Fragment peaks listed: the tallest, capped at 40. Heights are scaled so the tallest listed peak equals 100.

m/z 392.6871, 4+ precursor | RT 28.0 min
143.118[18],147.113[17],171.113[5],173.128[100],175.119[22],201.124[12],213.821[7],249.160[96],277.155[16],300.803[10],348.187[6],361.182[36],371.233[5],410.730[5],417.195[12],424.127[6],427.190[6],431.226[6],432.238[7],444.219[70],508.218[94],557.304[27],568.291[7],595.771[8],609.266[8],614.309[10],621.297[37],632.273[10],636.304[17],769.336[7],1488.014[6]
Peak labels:
mz,ion
173.128,a2
147.113,y1
201.124,b2
632.273,y6
769.336,y7
431.226,y5-CH4SO
348.187,y4
371.233,b4
Best hit: LSIGDGQQHHM(ox)GGSK
Posterior probability: 90%
Molecular formula: C63H102N22O23S
Calculated mass: 1566.7209 Da
Precursor error: -1.0 ppm
Matched intensity: 24%
Cleavages seen: 6 of 14
Protein's organism: Rattus norvegicus
Observed mass: 1566.719 Da
Order taken from the database: L1-S2, I3-G4, D5-Q8, H10-M11, G12-S14

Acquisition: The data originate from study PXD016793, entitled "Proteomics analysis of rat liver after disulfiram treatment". Organism of origin: Rattus norvegicus. Conditions of this sample: strain: Sprague-Dawley; material: liver; treatment: disulfiram; dose: 100 mg/kg body weight; medium: standard diet; time: 12 weeks. Cleaved with trypsin. Mass spectrometer: Q Exactive. Fragmentation method: HCD.